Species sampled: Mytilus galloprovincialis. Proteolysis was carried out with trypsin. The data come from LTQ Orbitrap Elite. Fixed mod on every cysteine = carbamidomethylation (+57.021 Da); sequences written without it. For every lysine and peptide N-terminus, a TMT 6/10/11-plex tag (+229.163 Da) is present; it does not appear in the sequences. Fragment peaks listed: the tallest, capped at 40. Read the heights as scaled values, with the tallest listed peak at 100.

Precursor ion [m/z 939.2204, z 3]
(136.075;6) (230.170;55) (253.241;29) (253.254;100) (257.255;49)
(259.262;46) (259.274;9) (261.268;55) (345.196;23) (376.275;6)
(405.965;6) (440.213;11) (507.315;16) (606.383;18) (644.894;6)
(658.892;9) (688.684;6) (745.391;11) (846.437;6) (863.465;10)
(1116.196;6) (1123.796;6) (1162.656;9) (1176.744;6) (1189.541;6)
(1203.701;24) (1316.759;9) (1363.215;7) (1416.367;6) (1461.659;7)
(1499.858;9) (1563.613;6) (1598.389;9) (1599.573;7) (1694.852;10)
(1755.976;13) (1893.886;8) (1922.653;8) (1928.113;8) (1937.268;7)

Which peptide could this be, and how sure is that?
DISAETKLPVNEVELLVMK
Certainty: firm

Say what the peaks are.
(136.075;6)[?] (230.170;55)[whole tag] (253.241;29)[?] (253.254;100)[?] (257.255;49)[?]
(259.262;46)[?] (259.274;9)[?] (261.268;55)[?] (345.196;23)[b1] (376.275;6)[y1]
(405.965;6)[?] (440.213;11)[int(PVNE)] (507.315;16)[y2] (606.383;18)[y3] (644.894;6)[?]
(658.892;9)[b8^2+] (688.684;6)[?] (745.391;11)[b5] (846.437;6)[b6] (863.465;10)[?]
(1116.196;6)[?] (1123.796;6)[?] (1162.656;9)[?] (1176.744;6)[?] (1189.541;6)[?]
(1203.701;24)[b7] (1316.759;9)[?] (1363.215;7)[?] (1416.367;6)[?] (1461.659;7)[?]
(1499.858;9)[y11] (1563.613;6)[?] (1598.389;9)[?] (1599.573;7)[?] (1694.852;10)[?]
(1755.976;13)[b12] (1893.886;8)[?] (1922.653;8)[?] (1928.113;8)[?] (1937.268;7)[?]

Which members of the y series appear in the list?
y1, y2, y3 and y11.

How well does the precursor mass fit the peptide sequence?
Since the calculated m/z is 939.2201, the error works out to +0.3 ppm.